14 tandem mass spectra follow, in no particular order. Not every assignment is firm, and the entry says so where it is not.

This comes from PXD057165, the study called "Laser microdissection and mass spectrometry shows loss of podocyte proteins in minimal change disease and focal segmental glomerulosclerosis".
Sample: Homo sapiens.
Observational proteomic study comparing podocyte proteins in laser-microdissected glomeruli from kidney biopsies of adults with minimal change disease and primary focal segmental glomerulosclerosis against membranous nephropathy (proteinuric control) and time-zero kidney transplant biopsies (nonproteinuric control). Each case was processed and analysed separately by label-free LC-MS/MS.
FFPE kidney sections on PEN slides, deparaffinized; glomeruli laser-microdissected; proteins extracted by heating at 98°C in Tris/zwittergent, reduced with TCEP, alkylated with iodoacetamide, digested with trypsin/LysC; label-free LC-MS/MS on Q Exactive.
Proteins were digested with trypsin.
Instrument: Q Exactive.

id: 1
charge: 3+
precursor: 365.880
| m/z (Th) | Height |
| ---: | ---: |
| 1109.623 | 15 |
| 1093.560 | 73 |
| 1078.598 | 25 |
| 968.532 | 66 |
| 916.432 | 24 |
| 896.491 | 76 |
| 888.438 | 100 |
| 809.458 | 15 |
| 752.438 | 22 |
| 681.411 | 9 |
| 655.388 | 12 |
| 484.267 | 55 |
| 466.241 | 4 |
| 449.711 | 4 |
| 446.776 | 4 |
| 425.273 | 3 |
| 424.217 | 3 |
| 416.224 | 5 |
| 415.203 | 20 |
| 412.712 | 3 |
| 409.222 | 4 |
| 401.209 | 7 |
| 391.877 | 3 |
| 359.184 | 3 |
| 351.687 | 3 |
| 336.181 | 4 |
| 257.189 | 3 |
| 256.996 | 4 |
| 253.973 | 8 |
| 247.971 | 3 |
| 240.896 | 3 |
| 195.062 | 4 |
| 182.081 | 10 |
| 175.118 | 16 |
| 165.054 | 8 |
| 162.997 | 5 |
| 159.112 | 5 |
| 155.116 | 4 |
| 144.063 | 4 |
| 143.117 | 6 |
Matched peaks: 175.118: y1 +R; 416.224: y4 +GPS; 655.388: y6 +PK(me); 752.438: y7 +P; 809.458: y8 +G; 896.491: y9 +S; 484.267: y10^2+ +A; 424.217: b5-17
Possible peptides: {"KASGPPK(me)GPSR": "90%"}

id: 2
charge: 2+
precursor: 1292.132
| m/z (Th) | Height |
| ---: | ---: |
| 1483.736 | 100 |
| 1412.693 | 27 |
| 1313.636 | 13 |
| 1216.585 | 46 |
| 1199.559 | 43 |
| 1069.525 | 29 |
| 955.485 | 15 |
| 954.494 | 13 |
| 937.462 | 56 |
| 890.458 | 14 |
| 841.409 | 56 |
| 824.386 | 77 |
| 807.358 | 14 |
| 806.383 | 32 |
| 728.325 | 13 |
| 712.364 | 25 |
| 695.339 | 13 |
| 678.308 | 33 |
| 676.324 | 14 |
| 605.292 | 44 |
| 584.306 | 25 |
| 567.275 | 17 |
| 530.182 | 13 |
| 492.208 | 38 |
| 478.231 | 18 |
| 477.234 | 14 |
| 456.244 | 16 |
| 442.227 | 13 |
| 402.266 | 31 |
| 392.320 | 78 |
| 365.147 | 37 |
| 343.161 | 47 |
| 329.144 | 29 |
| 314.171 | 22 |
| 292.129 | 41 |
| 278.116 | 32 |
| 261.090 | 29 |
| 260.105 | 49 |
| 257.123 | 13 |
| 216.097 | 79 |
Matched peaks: 278.116: y2 +QM; 365.147: y3 +S; 478.231: y4 +L; 678.308: y6 +AE; 806.383: y7 +Q; 343.161: b3 +LDN; 456.244: b4 +L; 584.306: b5 +Q; 712.364: b6 +Q; 841.409: b7 +E; 954.494: b8 +I; 1069.525: b9 +D; 1216.585: b10 +F; 260.105: y2-18; 261.090: y2-17; 567.275: b5-17; 695.339: b6-17; 824.386: b7-17; 937.462: b8-17; 1199.559: b10-17; 1412.693: b12-18; 1483.736: b13-18; 216.097: internal SQ; 257.123: internal QQ; 292.129: internal YQ; 314.171: internal AEL; 329.144: internal QAE; 442.227: internal QAEL; 477.234: internal DFLT; 492.208: internal YQAE
Possible peptides: {"LDNLQQEIDFLTALYQAELSQM": "99%"}

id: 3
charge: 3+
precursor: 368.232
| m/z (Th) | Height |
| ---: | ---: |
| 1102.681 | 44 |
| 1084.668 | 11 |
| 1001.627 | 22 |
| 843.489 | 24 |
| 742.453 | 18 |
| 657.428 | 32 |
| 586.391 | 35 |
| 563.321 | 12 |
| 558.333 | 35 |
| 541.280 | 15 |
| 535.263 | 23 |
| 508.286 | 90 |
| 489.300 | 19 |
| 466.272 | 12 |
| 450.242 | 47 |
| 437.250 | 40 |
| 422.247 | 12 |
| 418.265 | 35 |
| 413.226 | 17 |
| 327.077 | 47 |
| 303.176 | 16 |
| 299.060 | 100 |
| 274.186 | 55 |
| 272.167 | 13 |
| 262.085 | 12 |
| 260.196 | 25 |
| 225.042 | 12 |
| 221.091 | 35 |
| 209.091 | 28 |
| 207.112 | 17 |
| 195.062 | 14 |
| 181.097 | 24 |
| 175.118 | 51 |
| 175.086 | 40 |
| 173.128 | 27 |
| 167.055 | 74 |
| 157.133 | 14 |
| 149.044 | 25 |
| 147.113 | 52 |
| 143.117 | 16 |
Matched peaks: 147.113: y1 +K; 260.196: y2 +L; 418.265: y4 +SA; 489.300: y5 +A; 1001.627: y9; 843.489: b8; 422.247: b8^2+; 1102.681: prec
Possible peptides: {"TKK(me)ELASALK": "40%", "TK(me)KELASALK": "40%", "TKKE(me)LASALK": "10%"}
The doubt is over which residue is modified.

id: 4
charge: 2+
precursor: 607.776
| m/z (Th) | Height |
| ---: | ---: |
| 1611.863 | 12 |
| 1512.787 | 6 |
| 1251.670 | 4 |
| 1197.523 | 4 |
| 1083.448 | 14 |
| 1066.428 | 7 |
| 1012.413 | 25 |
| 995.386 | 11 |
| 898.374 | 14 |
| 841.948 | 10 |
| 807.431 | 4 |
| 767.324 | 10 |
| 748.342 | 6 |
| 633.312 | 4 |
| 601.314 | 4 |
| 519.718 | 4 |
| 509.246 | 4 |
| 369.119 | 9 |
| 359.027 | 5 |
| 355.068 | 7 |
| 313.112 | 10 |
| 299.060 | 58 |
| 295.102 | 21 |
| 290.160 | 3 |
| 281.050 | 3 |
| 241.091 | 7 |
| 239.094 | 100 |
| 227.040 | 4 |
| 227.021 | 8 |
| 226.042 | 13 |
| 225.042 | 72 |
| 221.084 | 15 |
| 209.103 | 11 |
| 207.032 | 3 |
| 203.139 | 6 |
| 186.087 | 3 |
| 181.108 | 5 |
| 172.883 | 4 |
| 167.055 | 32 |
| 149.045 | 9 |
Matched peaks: 203.139: y2 +AL; 509.246: b4; 767.324: b6 +EE; 898.374: b7 +M; 1012.413: b8 +N; 1083.448: b9 +A; 995.386: b8-17; 1066.428: b9-17
Possible peptides: {"KNHEEEMNAL": "99%"}

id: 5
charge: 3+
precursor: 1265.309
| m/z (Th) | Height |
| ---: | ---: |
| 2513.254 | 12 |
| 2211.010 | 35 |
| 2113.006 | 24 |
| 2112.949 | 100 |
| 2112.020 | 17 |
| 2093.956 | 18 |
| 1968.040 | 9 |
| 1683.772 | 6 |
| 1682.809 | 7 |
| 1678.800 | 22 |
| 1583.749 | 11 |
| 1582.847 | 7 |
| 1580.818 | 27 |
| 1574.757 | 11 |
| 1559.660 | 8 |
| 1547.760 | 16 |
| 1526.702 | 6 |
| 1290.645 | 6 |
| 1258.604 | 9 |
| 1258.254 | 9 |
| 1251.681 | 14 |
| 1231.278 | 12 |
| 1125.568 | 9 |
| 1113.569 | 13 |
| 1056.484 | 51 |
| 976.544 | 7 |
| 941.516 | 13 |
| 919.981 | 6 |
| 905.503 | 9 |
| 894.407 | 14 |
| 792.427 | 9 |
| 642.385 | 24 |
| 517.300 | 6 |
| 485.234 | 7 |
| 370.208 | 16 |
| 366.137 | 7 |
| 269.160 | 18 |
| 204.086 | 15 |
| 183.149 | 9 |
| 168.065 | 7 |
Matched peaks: 517.300: y5; 792.427: y7 +FQ; 905.503: y8 +L; 976.544: y9 +A; 1290.645: y12 +DAQ; 1547.760: y14 +EQ; 1251.681: b11
Possible peptides: {"M(ox)LVVLLQANRD(-h2o)PDAGIDEAQVEQDAQALFQAGELK": "30%", "none of these": "70%"}

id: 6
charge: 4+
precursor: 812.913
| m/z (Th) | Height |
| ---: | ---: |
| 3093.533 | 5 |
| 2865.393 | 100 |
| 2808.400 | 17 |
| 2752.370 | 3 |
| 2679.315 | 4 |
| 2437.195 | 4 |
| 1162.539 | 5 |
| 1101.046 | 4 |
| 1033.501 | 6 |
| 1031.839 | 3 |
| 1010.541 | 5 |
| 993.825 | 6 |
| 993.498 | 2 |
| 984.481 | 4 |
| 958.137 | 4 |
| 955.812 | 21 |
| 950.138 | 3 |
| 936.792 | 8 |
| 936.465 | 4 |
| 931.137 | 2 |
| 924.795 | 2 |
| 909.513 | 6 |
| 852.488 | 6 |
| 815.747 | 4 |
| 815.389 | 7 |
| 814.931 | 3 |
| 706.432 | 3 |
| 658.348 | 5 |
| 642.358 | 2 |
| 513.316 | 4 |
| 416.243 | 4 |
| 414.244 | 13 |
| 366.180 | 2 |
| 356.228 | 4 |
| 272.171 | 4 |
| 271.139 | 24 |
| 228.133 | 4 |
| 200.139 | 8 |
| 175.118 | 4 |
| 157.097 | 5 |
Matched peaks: 175.118: y1 +R; 414.244: y4 +PAA; 513.316: y5 +V; 642.358: y6 +E; 852.488: y8 +PI; 909.513: y9 +G; 815.389: y16^2+; 2808.400: y27; 936.792: y27^3+; 2865.393: y28 +G; 955.812: y28^3+; 993.498: y29^3+ +I; 157.097: b2 +GV; 271.139: b3 +N; 200.139: internal NI-28; 228.133: internal NI; 993.825: y29^3+ isotope
Possible peptides: {"GVNIGGAGSYIYEKPLAEGPQVTGPIEVPAAR, carrying a calcium ion in place of two protons (+37.947 Da) at an undetermined site": "40%", "none of these": "60%"}

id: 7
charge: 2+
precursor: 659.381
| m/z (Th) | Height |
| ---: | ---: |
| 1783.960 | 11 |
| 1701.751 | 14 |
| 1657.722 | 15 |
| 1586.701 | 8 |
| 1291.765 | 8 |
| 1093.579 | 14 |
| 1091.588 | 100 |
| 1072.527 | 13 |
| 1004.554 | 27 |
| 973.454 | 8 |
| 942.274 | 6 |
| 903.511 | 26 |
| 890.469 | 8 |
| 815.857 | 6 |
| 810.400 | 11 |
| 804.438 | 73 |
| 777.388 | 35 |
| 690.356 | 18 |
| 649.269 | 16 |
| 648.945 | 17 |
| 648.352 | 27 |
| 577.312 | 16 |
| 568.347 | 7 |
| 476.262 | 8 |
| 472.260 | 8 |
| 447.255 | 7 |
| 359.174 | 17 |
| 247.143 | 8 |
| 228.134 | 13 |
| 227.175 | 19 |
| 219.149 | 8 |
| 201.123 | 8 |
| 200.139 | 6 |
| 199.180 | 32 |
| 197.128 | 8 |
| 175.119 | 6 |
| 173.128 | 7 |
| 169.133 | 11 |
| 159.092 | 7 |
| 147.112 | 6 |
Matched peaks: 175.119: y1 +R; 476.262: y4 +MLG; 577.312: y5 +T; 648.352: y6 +A; 804.438: y7 +K(fo); 903.511: y8 +V; 1004.554: y9 +T; 1091.588: y10 +S; 227.175: b2 +IL; 199.180: a2; 173.128: internal LS-28; 200.139: internal K(fo)A-28; 201.123: internal LS; 228.134: internal K(fo)A
Possible peptides: {"ILSTVK(fo)ATMLGR": "90%"}

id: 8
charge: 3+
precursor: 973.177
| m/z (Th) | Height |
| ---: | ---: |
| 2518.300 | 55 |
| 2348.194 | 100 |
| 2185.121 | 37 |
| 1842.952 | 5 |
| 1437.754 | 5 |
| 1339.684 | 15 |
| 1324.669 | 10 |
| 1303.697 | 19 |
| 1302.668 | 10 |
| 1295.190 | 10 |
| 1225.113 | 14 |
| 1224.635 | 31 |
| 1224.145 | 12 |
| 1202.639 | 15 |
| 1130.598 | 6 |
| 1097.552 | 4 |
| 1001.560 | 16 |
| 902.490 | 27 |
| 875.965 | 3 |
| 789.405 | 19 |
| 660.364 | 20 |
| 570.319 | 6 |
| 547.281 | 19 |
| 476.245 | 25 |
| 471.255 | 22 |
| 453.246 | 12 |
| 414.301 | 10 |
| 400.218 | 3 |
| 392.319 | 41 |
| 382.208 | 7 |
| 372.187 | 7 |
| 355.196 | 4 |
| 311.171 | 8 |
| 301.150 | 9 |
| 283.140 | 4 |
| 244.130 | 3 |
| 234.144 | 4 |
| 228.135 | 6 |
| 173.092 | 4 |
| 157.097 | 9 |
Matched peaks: 234.144: y2 +SK; 476.245: y5 +GNA; 547.281: y6 +A; 660.364: y7 +L; 789.405: y8 +E; 902.490: y9 +L; 1001.560: y10 +V; 1324.669: y13 +TAE(na); 1437.754: y14 +L; 1842.952: y17 +LEY; 2185.121: y21; 2348.194: y22 +Y; 1224.145: y23^2+ +V; 2518.300: y24 +A; 157.097: b2 +VG; 228.135: b3 +A; 400.218: b5 +TA; 471.255: b6 +A; 570.319: b7 +V; 311.171: b4-18; 382.208: b5-18; 453.246: b6-18; 173.092: internal AT; 244.130: internal ATA; 301.150: internal GATA
Possible peptides: {"VGATAAVYSAAILEYLTAEVLELAGNASK with a sodium ion in place of a proton (+21.982 Da) (unlocalised)": "90%"}

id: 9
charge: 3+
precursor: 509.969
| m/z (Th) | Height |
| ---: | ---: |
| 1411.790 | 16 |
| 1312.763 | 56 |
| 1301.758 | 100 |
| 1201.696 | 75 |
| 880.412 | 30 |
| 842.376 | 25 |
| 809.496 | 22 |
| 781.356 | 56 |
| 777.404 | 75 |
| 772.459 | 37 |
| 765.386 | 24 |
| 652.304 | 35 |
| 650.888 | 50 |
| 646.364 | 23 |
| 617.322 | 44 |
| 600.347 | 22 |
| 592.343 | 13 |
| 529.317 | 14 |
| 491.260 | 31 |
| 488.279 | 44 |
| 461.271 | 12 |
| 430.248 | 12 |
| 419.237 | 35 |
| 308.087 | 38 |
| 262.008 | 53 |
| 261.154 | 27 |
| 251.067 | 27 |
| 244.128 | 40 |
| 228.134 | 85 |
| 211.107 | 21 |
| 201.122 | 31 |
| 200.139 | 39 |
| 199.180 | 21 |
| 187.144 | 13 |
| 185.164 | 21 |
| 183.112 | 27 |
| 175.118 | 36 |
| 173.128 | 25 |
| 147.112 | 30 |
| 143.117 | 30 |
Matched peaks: 147.112: y1 +K; 261.154: y2 +N; 461.271: y4 +SI; 772.459: y7 +PTI; 1201.696: y11; 650.888: y12^2+ +V; 228.134: b2 +VQ; 244.128: y2-17; 592.343: y11-18^2+; 1411.790: y13-17; 211.107: b2-17; 200.139: a2; 430.248: internal VMGK(me)
Possible peptides: {"VQVMGK(me)VPTISINK": "35%", "none of these": "65%"}

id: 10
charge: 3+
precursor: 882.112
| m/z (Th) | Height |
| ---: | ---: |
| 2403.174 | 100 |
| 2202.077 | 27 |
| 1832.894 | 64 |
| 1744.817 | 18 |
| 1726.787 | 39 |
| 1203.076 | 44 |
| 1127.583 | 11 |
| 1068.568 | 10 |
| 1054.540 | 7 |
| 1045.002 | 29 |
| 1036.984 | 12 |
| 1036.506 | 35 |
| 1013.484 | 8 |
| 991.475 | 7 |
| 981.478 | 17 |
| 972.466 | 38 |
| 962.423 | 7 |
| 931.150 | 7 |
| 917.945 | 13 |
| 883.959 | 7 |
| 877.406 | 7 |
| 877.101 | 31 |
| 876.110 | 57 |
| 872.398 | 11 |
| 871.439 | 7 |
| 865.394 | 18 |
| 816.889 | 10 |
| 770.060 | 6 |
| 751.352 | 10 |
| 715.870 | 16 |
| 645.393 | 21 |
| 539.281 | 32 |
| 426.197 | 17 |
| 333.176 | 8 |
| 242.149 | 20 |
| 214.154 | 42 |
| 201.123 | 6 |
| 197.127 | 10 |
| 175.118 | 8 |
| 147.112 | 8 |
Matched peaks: 147.112: y1 +K; 333.176: y3 +DA; 645.393: y6 +ALK; 715.870: y13^2+; 816.889: y15^2+ +SD; 1832.894: y17 +SI; 1045.002: y19^2+ +QQ; 2202.077: y20 +L; 2403.174: y22 +SN; 242.149: b2 +QI; 201.123: y2-17; 871.439: y8-18; 972.466: y18-17^2+; 1036.506: y19-17^2+; 426.197: b4-17; 539.281: b5-17; 991.475: b18-18^2+; 214.154: a2; 876.110: prec-18^3+
Possible peptides: {"QISNLQQSISDAEQRGEN(deam)ALKDAK": "80%", "QISNLQQSISDAEQ(deam)RGENALKDAK": "5%"}
The doubt is over which residue is modified.

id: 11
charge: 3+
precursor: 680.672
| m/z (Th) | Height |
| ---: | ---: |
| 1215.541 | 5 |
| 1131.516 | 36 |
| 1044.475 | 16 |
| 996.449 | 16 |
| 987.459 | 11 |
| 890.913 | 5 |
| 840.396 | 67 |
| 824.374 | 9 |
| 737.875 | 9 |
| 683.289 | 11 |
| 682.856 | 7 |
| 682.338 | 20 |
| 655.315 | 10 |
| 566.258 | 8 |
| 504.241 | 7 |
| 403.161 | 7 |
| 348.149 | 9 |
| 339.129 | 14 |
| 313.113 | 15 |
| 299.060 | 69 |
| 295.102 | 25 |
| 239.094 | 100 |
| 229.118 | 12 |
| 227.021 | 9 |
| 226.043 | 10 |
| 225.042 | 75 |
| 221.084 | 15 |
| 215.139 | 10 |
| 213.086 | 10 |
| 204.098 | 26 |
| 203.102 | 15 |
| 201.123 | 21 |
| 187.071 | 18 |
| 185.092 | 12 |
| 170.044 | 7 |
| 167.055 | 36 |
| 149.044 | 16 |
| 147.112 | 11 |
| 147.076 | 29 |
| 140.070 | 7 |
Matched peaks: 147.112: y1 +K; 737.875: y13^2+; 229.118: b2 +DL; 566.258: b5 +EAH; 655.315: b12^2+; 890.913: b16^2+; 201.123: a2
Possible peptides: {"DLEAHIDSANKN(deam)RDEAIK": "30%", "DLEAHIDSAN(deam)KNRDEAIK": "20%", "none of these": "50%"}
The doubt is over which residue is modified.

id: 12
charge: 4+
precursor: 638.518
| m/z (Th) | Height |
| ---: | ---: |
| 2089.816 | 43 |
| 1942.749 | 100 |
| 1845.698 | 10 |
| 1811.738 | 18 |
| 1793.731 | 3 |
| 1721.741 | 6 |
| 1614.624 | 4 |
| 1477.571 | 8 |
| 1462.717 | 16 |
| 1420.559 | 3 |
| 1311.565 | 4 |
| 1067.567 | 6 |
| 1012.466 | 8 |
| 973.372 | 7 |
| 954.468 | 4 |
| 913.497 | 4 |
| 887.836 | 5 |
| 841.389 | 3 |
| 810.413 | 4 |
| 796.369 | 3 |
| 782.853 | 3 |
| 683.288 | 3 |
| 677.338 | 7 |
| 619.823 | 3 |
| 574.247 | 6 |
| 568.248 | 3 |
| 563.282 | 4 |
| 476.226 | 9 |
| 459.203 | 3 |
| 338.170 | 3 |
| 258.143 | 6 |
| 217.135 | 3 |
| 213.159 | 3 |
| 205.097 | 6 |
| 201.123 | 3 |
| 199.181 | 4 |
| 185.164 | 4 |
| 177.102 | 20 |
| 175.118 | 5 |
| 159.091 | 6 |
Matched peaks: 175.118: y1 +R; 476.226: y3 +WD; 1477.571: y11; 1614.624: y12 +H; 887.836: y13^2+ +C(cam); 1845.698: y14 +A; 1942.749: y15 +P; 2089.816: y16 +F; 205.097: b2 +GF; 459.203: y3-17; 177.102: a2; 258.143: internal SGI; 159.091: imm W
Possible peptides: {"GFSGIFPAC(cam)HPC(cam)H(cam)AC(cam)FGDWDR": "25%", "GFSGIFPAC(cam)H(cam)PC(cam)HAC(cam)FGDWDR": "5%", "none of these": "70%"}
The doubt is over which residue is modified.

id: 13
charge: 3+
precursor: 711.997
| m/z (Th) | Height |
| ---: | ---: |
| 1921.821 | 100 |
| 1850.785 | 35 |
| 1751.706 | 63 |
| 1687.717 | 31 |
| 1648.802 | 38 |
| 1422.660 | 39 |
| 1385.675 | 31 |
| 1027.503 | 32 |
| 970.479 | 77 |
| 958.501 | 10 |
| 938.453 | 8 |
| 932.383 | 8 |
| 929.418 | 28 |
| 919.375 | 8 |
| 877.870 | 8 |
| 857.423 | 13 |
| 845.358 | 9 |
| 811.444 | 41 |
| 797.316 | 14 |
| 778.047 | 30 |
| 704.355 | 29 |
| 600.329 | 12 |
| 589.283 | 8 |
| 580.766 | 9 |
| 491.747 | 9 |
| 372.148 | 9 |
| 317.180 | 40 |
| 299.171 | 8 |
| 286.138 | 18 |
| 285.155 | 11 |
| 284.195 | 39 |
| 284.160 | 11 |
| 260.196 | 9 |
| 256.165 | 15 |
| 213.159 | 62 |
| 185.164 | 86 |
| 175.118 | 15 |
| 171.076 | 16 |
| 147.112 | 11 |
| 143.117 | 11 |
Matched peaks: 147.112: y1 +K; 1751.706: y13; 1850.785: y14 +V; 1921.821: y15 +A; 213.159: b2 +VL; 284.195: b3 +A; 1687.717: y13-64; 185.164: a2; 285.155: internal AVN; 372.148: internal NQE
Possible peptides: {"VLAVNQENEH(cam)LM(ox)EDYEK": "25%", "none of these": "75%"}

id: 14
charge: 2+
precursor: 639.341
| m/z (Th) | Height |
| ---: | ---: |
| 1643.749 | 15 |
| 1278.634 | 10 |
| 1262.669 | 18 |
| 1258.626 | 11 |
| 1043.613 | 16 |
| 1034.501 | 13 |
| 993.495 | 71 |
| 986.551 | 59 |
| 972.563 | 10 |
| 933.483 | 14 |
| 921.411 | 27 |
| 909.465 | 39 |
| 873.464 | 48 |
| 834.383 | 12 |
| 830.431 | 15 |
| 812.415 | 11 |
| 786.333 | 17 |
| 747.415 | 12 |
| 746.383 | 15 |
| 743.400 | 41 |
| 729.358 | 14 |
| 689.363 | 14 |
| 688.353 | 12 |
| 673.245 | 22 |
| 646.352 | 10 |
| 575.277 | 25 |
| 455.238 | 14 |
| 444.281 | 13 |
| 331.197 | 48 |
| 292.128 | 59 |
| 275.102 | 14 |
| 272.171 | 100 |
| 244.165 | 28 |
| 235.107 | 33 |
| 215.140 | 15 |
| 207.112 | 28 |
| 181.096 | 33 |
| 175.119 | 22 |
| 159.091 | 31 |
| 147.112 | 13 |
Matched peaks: 147.112: y1 +K; 244.165: y2 +P; 444.281: y4 +TV; 873.464: y8; 986.551: y9 +I; 292.128: b2 +YQ; 275.102: b2-17; 729.358: b6-18
Possible peptides: {"YQINN(deam)ISTVPK": "50%", "YQIN(deam)NISTVPK": "45%"}
The doubt is over which residue is modified.